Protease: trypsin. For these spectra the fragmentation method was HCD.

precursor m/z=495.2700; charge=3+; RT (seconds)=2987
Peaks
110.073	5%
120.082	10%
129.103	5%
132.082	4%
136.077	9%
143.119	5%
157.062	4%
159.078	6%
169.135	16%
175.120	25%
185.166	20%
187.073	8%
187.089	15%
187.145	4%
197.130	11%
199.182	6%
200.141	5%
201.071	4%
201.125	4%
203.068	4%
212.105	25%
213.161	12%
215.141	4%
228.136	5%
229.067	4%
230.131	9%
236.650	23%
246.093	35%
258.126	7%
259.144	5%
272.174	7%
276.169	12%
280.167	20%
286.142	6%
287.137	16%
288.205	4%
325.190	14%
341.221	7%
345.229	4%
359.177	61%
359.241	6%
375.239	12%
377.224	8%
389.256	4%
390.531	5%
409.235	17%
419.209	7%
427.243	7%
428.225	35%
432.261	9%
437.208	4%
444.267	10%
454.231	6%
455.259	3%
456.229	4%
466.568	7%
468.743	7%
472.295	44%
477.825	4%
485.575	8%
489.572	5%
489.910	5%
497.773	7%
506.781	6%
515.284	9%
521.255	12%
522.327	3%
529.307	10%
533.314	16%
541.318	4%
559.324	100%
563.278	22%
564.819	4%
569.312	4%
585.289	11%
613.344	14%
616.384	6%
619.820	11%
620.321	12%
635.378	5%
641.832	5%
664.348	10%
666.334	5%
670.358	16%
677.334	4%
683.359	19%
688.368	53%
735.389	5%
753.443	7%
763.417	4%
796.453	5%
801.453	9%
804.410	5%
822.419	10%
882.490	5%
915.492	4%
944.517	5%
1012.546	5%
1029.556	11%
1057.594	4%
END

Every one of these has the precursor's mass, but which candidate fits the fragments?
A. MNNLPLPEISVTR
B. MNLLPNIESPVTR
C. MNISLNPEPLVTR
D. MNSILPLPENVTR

It is B, MNLLPNIESPVTR.

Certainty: 0.99
Fragment ions:
169.135: internal PV-CO
175.120: y1+
197.130: internal PV
201.125: internal VT
212.105: internal PN
228.136: y4-NH3++
229.067: b2-NH3+
236.650: y4++
246.093: b2+
259.144: y2-NH3+
276.169: y2+
280.167: y5++
325.190: internal LPN
341.221: internal NLL
359.177: b3+
375.239: y3+
454.231: internal PNIE
472.295: y4+
497.773: y9-H2O++
506.781: y9++
541.318: y5-H2O+
559.324: y5+
569.312: b5+
666.334: b6-NH3+
670.358: y6-H2O+
683.359: b6+
688.368: y6+
801.453: y7+
915.492: y8+
1012.546: y9+